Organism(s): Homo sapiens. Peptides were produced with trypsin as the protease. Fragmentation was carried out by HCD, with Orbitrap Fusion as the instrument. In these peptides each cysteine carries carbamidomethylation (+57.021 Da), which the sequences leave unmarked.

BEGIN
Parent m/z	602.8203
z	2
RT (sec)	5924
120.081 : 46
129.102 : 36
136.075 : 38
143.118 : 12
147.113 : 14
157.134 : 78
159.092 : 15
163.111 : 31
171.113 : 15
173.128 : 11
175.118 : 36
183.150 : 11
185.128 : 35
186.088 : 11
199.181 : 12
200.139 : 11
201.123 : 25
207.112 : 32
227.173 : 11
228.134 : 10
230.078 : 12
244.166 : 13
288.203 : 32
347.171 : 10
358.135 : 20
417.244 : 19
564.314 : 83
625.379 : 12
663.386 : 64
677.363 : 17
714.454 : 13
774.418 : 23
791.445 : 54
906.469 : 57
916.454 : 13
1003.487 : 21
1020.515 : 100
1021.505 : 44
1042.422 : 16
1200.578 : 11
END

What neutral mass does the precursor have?
M = (m/z − 1.00728) × 2 = 1203.626 Da.

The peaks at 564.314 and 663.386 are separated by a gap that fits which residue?
The gap comes to 99.072. The residue that fits is valine (V), residue mass 99.068.

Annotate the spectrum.
y1 +R 175.118; y2 +I 288.203; y3 +E 417.244; y4 +F 564.314; y5 +V 663.386; y6 +Q 791.445; y7 +D 906.469; y8 +N 1020.515; b2 +AL 185.128; y6-NH3 774.418; y8-NH3 1003.487; a2 157.134; int LN-CO 200.139; int LN 228.134; int ND 230.078; int NDQ 358.135; imm(F) 120.081

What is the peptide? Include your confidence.
ALNDQVFEIR - 0.99

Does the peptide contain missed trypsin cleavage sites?
No site was missed.

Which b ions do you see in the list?
b2.

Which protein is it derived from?
Serine/threonine-protein kinase mTOR (MTOR, P42345), residues 699 to 708.

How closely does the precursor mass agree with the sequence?
With a calculated m/z of 602.8197, the error comes to +1.0 ppm.